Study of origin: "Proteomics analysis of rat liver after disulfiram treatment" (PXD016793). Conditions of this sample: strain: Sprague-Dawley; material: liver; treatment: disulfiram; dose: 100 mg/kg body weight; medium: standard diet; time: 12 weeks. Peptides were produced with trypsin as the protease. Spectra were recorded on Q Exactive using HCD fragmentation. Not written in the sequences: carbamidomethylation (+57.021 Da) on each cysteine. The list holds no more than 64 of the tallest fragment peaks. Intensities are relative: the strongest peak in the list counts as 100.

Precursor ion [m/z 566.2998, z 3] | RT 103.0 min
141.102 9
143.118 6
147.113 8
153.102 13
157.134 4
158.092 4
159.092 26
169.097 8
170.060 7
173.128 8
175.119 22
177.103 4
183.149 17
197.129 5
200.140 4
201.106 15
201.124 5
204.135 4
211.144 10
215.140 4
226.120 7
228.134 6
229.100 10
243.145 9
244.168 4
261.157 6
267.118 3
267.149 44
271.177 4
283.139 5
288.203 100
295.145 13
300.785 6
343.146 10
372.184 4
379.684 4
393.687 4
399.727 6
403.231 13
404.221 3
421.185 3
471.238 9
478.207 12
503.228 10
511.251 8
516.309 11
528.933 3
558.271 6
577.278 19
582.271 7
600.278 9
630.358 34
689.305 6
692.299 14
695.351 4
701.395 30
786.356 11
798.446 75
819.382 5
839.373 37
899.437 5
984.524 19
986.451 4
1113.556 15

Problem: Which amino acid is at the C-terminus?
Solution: It is arginine (R).

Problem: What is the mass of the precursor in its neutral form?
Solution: (m/z − 1.00728) × 3 = 1695.878 Da.

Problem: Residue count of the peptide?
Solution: Residues: 14.

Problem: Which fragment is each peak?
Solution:
- 175.12: y1
- 288.20: y2
- 403.23: y3
- 516.31: y4
- 630.36: y5
- 701.40: y6
- 798.45: y7
- 399.73: y7²⁺
- 984.52: y8
- 211.14: b2
- 899.44: b7
- 158.09: y1-NH3
- 271.18: y2-NH3
- 695.35: b6-H2O
- 183.15: a2
- 141.10: int PA-CO
- 169.10: int PA
- 200.14: int NL-CO
- 201.11: int PM-CO
- 228.13: int NL
- 229.10: int PM
- 243.15: int NK
- 283.14: int PAN
- 343.15: int PMN
- 471.24: int PMNK
- 503.23: int MNKE
- 511.25: int PANLD
- 558.27: int NKEW
- 600.28: int PMNKE
- 786.36: int PMNKEW
- 159.09: imm(W)

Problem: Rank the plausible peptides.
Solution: LPMNKEWPANLDLR [99%]
Likely co-fragmented peptide: FFFDVGCNK, 2+, precursor 567.26. Ions: y1 147.11, y2 261.16, b2 295.15, y3 421.19, y4 478.21, y5 577.28, y6 692.30, y7 839.37